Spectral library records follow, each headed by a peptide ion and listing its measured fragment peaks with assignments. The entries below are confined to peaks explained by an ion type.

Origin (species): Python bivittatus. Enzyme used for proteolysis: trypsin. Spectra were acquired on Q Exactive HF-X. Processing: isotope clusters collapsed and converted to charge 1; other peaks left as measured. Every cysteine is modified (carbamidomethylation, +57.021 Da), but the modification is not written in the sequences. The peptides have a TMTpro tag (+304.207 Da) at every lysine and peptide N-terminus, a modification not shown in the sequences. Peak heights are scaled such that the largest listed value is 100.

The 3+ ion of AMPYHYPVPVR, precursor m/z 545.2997
#1 110.072 (I=100) [imm(H)]
#2 136.076 (I=7) [imm(Y)]
#3 158.092 (I=2) [y1-NH3]
#4 169.134 (I=9) [int(PV-CO)]
#5 175.119 (I=15) [y1]
#6 197.128 (I=9) [int(PV)]
#7 233.129 (I=2) [int(PY-CO)]
#8 257.161 (I=2) [y2-NH3]
#9 261.124 (I=2) [int(PY)]
#10 273.135 (I=7) [int(YH-CO)]
#11 301.130 (I=6) [int(YH)]
#12 305.214 (I=3) [tag ion]
#13 348.257 (I=3) [a1]
#14 354.214 (I=23) [y3-NH3]
#15 371.240 (I=14) [y3]
#16 376.252 (I=22) [b1]
#17 398.183 (I=2) [int(PYH)]
#18 452.737 (I=3) [b5++]
#19 470.308 (I=3) [y4]
#20 479.297 (I=3) [a2]
#21 507.292 (I=52) [b2]
#22 550.334 (I=3) [y5-NH3]
#23 567.362 (I=75) [y5]
#24 604.344 (I=6) [b3]
#25 730.425 (I=29) [y6]
#26 739.413 (I=23) [a4]
#27 767.408 (I=58) [b4]
#28 867.484 (I=3) [y7]
Chance of being right: 99%

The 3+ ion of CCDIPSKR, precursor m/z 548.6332
#1 175.119 (I=36) [y1]
#2 305.215 (I=12) [tag ion]
#3 465.245 (I=11) [b1]
#4 740.303 (I=84) [b3]
#5 774.480 (I=20) [y4-NH3]
#6 791.506 (I=28) [y4]
#7 853.388 (I=13) [b4]
#8 904.590 (I=100) [y5]
#9 1643.885 (I=46) [precursor]
Chance of being right: 99%

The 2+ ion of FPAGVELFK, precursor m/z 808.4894
#1 120.081 (I=8) [imm(F)]
#2 169.097 (I=5) [int(PA)]
#3 226.119 (I=6) [int(PAG)]
#4 305.214 (I=34) [tag ion]
#5 325.187 (I=8) [int(PAGV)]
#6 424.288 (I=51) [a1]
#7 451.320 (I=44) [y1]
#8 452.283 (I=100) [b1]
#9 454.230 (I=10) [int(PAGVE)]
#10 549.336 (I=4) [b2]
#11 567.314 (I=9) [int(PAGVEL)]
#12 598.388 (I=32) [y2]
#13 620.374 (I=9) [b3]
#14 677.395 (I=13) [b4]
#15 711.472 (I=22) [y3]
#16 748.469 (I=5) [a5]
#17 776.463 (I=13) [b5]
#18 840.516 (I=19) [y4]
#19 905.505 (I=18) [b6]
#20 996.605 (I=13) [y6]
#21 1018.589 (I=12) [b7]
#22 1067.640 (I=6) [y7]
#23 1164.696 (I=65) [y8]
#24 1615.971 (I=52) [precursor]
Chance of being right: 99%

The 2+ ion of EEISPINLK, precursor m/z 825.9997
#1 305.214 (I=3) [tag ion]
#2 434.257 (I=3) [b1]
#3 451.320 (I=10) [y1]
#4 563.299 (I=4) [b2]
#5 564.404 (I=3) [y2]
#6 676.384 (I=7) [b3]
#7 678.448 (I=4) [y3]
#8 763.416 (I=7) [b4]
#9 816.994 (I=2) [precursor-H2O++]
#10 888.584 (I=7) [y5]
#11 973.554 (I=2) [b6]
#12 975.616 (I=6) [y6]
#13 1087.595 (I=3) [b7]
#14 1088.700 (I=2) [y7]
#15 1200.676 (I=3) [b8]
#16 1217.748 (I=2) [y8]
#17 1650.993 (I=100) [precursor]
Chance of being right: 99%

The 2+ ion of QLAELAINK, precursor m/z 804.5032
#1 305.214 (I=14) [tag ion]
#2 405.278 (I=6) [a1]
#3 433.273 (I=29) [b1]
#4 451.320 (I=21) [y1]
#5 518.363 (I=3) [a2]
#6 546.359 (I=18) [b2]
#7 565.363 (I=24) [y2]
#8 617.395 (I=16) [b3]
#9 678.447 (I=14) [y3]
#10 718.442 (I=3) [a4]
#11 746.437 (I=28) [b4]
#12 749.485 (I=15) [y4]
#13 831.525 (I=2) [a5]
#14 859.521 (I=23) [b5]
#15 862.568 (I=10) [y5]
#16 930.558 (I=29) [b6]
#17 991.611 (I=6) [y6]
#18 1043.642 (I=15) [b7]
#19 1062.648 (I=9) [y7]
#20 1157.686 (I=4) [b8]
#21 1175.735 (I=7) [y8]
#22 1608.005 (I=100) [precursor]
Chance of being right: 99%

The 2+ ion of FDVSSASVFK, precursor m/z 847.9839
#1 120.081 (I=18) [imm(F)]
#2 305.215 (I=42) [tag ion]
#3 424.288 (I=9) [a1]
#4 451.320 (I=74) [y1]
#5 452.284 (I=17) [b1]
#6 567.311 (I=46) [b2]
#7 581.362 (I=12) [y2-NH3]
#8 598.389 (I=33) [y2]
#9 638.382 (I=10) [a3]
#10 666.379 (I=19) [b3]
#11 697.458 (I=12) [y3]
#12 753.412 (I=15) [b4]
#13 784.491 (I=19) [y4]
#14 840.442 (I=9) [b5]
#15 855.527 (I=9) [y5]
#16 911.480 (I=14) [b6]
#17 942.559 (I=9) [y6]
#18 980.503 (I=10) [b7-H2O]
#19 998.513 (I=19) [b7]
#20 1029.592 (I=16) [y7]
#21 1079.570 (I=14) [b8-H2O]
#22 1097.580 (I=11) [b8]
#23 1128.658 (I=9) [y8]
#24 1244.649 (I=12) [b9]
#25 1694.963 (I=100) [precursor]
Chance of being right: 99%